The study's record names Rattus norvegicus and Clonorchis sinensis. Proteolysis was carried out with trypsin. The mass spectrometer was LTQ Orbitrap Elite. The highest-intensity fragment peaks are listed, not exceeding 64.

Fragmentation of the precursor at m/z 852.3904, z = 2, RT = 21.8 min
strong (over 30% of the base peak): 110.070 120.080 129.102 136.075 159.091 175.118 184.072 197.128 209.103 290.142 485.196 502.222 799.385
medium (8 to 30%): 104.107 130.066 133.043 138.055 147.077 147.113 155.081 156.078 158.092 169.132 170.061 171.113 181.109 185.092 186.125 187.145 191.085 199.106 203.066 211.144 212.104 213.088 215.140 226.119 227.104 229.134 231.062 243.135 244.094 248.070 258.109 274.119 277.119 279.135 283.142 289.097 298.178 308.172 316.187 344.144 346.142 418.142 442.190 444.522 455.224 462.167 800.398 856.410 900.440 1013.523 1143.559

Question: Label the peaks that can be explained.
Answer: y1 +R = 175.118 | y2 +D = 290.142 | y4 +PD = 502.222 | y7 +PTV = 799.385 | y8 +T = 900.440 | y9 +L = 1013.523 | b2 +WS = 274.119 | y1-NH3 = 158.092 | y4-NH3 = 485.196 | imm(C(cam)) = 133.043 | imm(W) = 159.091

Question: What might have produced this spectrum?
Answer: WSC[Carbamidomethyl]QELTPTVPDDR (prob. 0.99)